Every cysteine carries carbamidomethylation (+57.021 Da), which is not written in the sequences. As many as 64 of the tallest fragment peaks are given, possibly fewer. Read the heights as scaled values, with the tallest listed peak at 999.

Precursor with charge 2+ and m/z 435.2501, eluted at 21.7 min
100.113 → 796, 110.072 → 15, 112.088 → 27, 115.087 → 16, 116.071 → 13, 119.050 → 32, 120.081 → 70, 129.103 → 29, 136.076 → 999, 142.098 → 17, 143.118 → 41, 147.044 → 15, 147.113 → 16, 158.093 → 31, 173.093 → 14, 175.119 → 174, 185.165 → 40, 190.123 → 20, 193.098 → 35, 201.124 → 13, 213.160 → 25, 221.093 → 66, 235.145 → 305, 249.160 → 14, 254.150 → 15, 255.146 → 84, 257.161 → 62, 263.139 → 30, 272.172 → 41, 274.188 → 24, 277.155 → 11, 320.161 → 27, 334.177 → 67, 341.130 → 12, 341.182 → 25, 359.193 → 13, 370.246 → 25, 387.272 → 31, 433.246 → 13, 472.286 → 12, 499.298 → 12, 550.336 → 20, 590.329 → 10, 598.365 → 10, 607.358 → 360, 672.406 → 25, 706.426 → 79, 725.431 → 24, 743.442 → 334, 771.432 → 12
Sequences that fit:
1. YVGYLVR (secure, 99%)
Elemental formula: C42H64N10O10
Monoisotopic mass: 868.4807 Da
Explained intensity: 59%
Bonds covered: 6 of 6
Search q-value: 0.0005
From protein: Collagen alpha-3(VI) chain (COL6A3, A0A5F5PTP6)
Annotation:
100.113 → 796 [?], 110.072 → 15 [?], 112.088 → 27 [immonium R-17], 115.087 → 16 [?], 116.071 → 13 [?], 119.050 → 32 [?], 120.081 → 70 [?], 129.103 → 29 [?], 136.076 → 999 [immonium Y], 142.098 → 17 [?], 143.118 → 41 [?], 147.044 → 15 [?], 147.113 → 16 [?], 158.093 → 31 [y1-17], 173.093 → 14 [?], 175.119 → 174 [y1], 185.165 → 40 [int LV-28], 190.123 → 20 [?], 193.098 → 35 [int GY-28], 201.124 → 13 [?], 213.160 → 25 [int LV], 221.093 → 66 [int GY], 235.145 → 305 [a2], 249.160 → 14 [int YL-28], 254.150 → 15 [?], 255.146 → 84 [?], 257.161 → 62 [y2-17], 263.139 → 30 [b2], 272.172 → 41 [?], 274.188 → 24 [y2], 277.155 → 11 [int YL], 320.161 → 27 [b3], 334.177 → 67 [int GYL], 341.130 → 12 [?], 341.182 → 25 [?], 359.193 → 13 [?], 370.246 → 25 [y3-17], 387.272 → 31 [y3], 433.246 → 13 [int VGYL], 472.286 → 12 [?], 499.298 → 12 [?], 550.336 → 20 [y4], 590.329 → 10 [y5-17], 598.365 → 10 [?], 607.358 → 360 [y5], 672.406 → 25 [?], 706.426 → 79 [y6], 725.431 → 24 [?], 743.442 → 334 [?], 771.432 → 12 [?]

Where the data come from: organism=Equus caballus. Recorded for this sample: material: superficial digital flexor tendon interfascicular matrix; time: foetus (6-9 months gestation). Enzyme used for proteolysis: trypsin. Spectra were acquired on Q Exactive.